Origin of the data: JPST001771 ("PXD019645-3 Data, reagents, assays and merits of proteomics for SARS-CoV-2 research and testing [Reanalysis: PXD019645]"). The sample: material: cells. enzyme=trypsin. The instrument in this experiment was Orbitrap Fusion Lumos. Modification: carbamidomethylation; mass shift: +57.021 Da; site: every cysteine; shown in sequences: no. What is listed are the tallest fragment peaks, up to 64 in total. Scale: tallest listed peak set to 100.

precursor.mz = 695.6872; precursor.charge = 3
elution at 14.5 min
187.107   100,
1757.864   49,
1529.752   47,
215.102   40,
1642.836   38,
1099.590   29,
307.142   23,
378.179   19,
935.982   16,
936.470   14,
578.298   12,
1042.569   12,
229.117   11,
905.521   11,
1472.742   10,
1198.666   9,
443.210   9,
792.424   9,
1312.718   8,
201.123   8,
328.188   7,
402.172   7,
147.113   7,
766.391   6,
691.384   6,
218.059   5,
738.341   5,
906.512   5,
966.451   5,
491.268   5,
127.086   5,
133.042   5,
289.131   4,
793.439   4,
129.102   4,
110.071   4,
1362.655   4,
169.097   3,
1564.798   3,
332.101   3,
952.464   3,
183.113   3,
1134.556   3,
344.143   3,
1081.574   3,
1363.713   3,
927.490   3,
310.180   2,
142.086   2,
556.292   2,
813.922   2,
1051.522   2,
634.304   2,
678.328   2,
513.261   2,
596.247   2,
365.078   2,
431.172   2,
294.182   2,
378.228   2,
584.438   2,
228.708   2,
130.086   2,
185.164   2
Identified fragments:
- y1 +K, 147.113
- y2 +C, 307.142
- y3 +A, 378.179
- y4 +I, 491.268
- y5 +S, 578.298
- y6 +L, 691.384
- y7 +T, 792.424
- y8 +L, 905.521
- y9 +H, 1042.569
- y10 +G, 1099.590
- y11 +V, 1198.666
- y12 +N, 1312.718
- y13 +C, 1472.742
- y14 +G, 1529.752
- y15 +L, 1642.836
- y16 +D, 1757.864
- y17++ +L, 935.982
- b2 +DV, 215.102
- b3 +L, 328.188
- b4 +D, 443.210
- b5 +L, 556.292
- y1-H2O, 129.102
- y1-NH3, 130.086
- y2-H2O, 289.131
- y10-H2O, 1081.574
- b3-H2O, 310.180
- a2, 187.107
- internal-LS-H2O, 183.113
- internal-LS, 201.123
- internal-GC, 218.059
- internal-LD, 229.117
- internal-GCN, 332.101
- internal-GCNV, 431.172
- immonium H, 110.071
- immonium C(cam), 133.042
Top hit: DVLDLGCNVGHLTLSIACK
Confidence: 99%
Modified residues: only the fixed ones; Monoisotopic mass: 2084.0394 Da; Error: +0.2 ppm; Share of listed intensity explained: 84%; Bond coverage: 17 of 18; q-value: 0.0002; Measured neutral mass: 2084.040 Da